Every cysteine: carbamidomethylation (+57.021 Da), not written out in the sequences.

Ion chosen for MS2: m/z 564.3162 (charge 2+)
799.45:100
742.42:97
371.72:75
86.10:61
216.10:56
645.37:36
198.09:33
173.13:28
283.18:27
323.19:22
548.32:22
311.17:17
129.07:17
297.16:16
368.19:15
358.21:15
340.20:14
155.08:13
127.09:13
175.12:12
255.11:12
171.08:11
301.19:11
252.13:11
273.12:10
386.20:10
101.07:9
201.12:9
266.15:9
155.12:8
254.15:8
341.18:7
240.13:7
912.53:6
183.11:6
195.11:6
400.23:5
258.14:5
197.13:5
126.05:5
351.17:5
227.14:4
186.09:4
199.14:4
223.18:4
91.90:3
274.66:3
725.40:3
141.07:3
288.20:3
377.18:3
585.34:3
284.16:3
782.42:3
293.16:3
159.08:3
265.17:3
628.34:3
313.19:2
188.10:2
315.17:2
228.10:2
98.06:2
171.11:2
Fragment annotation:
86.10	immonium L/I
101.07	a2
127.09	int GP-28
129.07	b2
141.07	int AS-18
155.08	int GP
159.08	int AS
171.11	int LG
173.13	int SL-28
175.12	y1
183.11	int SL-18
188.10	a3
195.11	int PP
198.09	b3-18
201.12	int SL
216.10	b3
240.13	int SLG-18
252.13	int GPP
258.14	int SLG
288.20	y2
311.17	b4-18
323.19	y5^2+
358.21	a5
368.19	b5-18
371.72	y6^2+
386.20	b5
400.23	y7^2+
548.32	y4
628.34	y5-17
645.37	y5
725.40	y6-17
742.42	y6
782.42	y7-17
799.45	y7
912.53	y8
Leading candidate: GASLGPPPYLR
P(correct): 99%
Modified residues: none | Molecular formula: C52H82N14O14 | Monoisotopic mass: 1126.6135 Da | Precursor mass error: +3.9 ppm | Intensity explained: 79% | Source protein: Autism susceptibility gene 2 protein (AUTS2, Q8WXX7) | Residues: 511-521 | Organism: Homo sapiens

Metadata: Sample organism: Homo sapiens. Protease used: trypsin. Fragmented by HCD.